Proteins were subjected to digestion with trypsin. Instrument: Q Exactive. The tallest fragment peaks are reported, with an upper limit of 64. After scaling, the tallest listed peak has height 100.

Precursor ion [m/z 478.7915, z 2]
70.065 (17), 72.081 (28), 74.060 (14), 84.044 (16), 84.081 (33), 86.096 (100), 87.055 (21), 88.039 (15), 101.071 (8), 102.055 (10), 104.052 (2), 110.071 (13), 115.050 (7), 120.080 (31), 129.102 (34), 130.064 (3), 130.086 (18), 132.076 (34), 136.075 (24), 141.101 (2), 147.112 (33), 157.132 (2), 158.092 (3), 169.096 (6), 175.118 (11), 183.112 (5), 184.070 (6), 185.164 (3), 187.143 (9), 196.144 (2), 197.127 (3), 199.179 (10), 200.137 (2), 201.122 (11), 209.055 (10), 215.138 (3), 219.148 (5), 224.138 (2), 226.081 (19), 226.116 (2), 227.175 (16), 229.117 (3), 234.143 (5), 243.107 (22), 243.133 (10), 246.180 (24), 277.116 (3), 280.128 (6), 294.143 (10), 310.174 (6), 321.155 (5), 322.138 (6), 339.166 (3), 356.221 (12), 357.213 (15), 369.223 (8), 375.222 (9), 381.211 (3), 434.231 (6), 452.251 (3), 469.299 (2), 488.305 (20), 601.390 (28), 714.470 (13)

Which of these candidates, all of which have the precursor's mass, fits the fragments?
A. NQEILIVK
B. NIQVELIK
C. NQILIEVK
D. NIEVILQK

C, which is NQILIEVK. Ion matches (b and y): 4 for A, 2 for B, 7 for C and 1 for D.

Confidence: 99%
Peak identities:
Imm-V	72.081
Imm-E-H2O	84.044
Imm-K-NH3	84.081
Imm-L/I	86.096
a1	87.055
Imm-Q	101.071
Imm-E	102.055
y1-H2O	129.102
y1-NH3	130.086
y1	147.112
int IL-CO	199.179
int EV-CO	201.122
int IE-CO	215.138
b2-NH3	226.081
int IL	227.175
int EV	229.117
b2	243.107
int IE	243.133
y2	246.180
b3-NH3	339.166
y3-H2O	357.213
y3	375.222
b4-NH3	452.251
int ILIE	469.299
y4	488.305
y5	601.390
y6	714.470